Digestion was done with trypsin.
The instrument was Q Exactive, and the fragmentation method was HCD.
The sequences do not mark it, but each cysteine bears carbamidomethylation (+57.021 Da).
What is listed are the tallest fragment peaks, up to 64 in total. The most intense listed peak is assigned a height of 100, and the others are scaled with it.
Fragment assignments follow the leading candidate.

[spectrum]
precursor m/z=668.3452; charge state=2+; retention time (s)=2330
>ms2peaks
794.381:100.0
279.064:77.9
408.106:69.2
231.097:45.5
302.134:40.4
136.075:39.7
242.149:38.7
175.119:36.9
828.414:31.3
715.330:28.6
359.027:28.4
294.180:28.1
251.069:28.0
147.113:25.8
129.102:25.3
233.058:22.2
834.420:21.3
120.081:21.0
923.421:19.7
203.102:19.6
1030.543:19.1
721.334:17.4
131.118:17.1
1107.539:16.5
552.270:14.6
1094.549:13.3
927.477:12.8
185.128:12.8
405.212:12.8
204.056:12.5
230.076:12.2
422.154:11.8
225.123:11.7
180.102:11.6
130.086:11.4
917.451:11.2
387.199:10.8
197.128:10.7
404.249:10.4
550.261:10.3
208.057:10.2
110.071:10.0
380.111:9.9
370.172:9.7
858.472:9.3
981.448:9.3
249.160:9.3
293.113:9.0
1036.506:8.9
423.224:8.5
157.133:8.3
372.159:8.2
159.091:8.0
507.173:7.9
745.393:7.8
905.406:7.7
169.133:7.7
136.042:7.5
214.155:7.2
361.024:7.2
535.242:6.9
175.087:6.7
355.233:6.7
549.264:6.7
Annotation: 147.113 (y1 +K), 404.249 (y4 +GSL), 721.334 (y7 +SDD), 834.420 (y8 +L), 981.448 (y9 +M[+15.9949]), 242.149 (b2 +IQ), 355.233 (b3 +L), 129.102 (y1-H2O), 130.086 (y1-NH3), 917.451 (y9-CH4SO), 1030.543 (y10-CH4SO), 225.123 (b2-NH3), 214.155 (a2)
Assignment: IQLM[+15.9949]LSDDGSLK
ID confidence: fairly high
Elemental formula: C56H98N14O21S
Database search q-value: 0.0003
Observed mass: 1334.676 Da
Stretches of unproven order: I1-Q2, S6-D8, G9-L11